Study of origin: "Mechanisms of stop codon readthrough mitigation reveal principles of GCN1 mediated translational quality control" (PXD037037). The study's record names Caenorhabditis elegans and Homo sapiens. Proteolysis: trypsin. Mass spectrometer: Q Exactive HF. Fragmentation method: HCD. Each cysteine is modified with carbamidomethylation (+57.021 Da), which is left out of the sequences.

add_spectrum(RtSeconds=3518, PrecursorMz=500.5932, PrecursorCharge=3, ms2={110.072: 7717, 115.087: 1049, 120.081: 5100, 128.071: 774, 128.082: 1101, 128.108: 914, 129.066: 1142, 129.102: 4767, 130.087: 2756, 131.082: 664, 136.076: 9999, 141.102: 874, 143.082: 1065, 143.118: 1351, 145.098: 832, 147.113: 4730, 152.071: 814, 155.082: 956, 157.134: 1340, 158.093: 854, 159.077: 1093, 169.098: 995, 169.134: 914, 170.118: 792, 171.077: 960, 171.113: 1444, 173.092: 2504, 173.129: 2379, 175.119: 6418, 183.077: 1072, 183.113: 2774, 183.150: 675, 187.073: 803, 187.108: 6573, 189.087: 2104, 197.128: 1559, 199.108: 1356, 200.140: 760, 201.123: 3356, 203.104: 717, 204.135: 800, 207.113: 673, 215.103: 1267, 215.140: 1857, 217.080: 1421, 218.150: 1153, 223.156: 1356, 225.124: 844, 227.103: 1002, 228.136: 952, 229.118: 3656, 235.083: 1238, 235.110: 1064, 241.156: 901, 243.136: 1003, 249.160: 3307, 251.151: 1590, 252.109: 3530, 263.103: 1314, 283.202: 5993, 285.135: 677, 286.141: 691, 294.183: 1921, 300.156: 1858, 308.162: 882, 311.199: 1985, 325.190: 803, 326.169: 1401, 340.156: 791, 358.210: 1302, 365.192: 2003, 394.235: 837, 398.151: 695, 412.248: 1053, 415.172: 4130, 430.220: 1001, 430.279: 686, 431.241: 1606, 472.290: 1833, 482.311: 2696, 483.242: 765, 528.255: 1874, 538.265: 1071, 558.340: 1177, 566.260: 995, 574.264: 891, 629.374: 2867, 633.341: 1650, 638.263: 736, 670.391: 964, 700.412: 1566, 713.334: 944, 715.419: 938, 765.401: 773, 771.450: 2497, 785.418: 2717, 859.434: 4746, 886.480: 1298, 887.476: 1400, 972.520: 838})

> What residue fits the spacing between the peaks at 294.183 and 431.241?
Gap 137.058: histidine (H), residue mass 137.059.

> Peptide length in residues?
12 residues long.

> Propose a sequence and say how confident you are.
LYNHLPETTHFK 99%

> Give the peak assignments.
147.113: y1, 294.183: y2, 431.241: y3, 633.341: y5, 859.434: y7, 430.220: y7(2+), 972.520: y8, 528.255: b4, 129.102: y1-H2O, 130.087: y1-NH3, 249.160: a2, 365.192: internal NHL, 415.172: internal YNH, 566.260: internal PETTH, 110.072: imm H, 120.081: imm F, 136.076: imm Y

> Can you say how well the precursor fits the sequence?
The error is +0.6 ppm relative to the theoretical m/z of 500.5929.

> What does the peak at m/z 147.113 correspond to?
m/z 147.113 corresponds to y1, i.e. the last residue (K), charge 1+.

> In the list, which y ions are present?
y1, y2, y3, y5, y7 and y8.

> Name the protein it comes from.
Ras GTPase-activating protein-binding protein gtbp-1 (gtbp-1, Q21351, Caenorhabditis elegans), residues 81 to 92.